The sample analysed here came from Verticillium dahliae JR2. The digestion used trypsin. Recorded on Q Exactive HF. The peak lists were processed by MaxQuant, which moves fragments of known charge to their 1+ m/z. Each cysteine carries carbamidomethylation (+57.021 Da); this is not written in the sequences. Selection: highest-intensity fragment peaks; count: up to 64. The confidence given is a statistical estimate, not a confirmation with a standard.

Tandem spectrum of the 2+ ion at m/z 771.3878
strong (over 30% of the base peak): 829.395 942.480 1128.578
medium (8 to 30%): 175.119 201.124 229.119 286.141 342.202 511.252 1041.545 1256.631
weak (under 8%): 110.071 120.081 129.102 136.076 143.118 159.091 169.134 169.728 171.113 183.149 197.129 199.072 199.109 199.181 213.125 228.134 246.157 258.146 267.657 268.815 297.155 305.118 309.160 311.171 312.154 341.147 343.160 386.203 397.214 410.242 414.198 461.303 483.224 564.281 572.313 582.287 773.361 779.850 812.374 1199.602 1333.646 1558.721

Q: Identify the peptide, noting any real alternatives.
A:
1) N(+0.98)GLGASVLGPWNEAR, probability 98%

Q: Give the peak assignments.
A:
143.118  internal GL-CO
159.091  imm. W
171.113  internal GL
175.119  y1
228.134  internal GLG
246.157  y2
258.146  a3
286.141  b3
343.160  b4
386.203  a5
414.198  b5
483.224  b6-H2O
582.287  b7-H2O
812.374  y7-NH3
829.395  y7
942.480  y8
1041.545  y9
1128.578  y10
1199.602  y11
1256.631  y12

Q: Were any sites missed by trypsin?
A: Count: 0.

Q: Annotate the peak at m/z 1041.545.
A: That's y9 at m/z 1041.545, in other words the last 9 residues (VLGPWNEAR), charge 1+.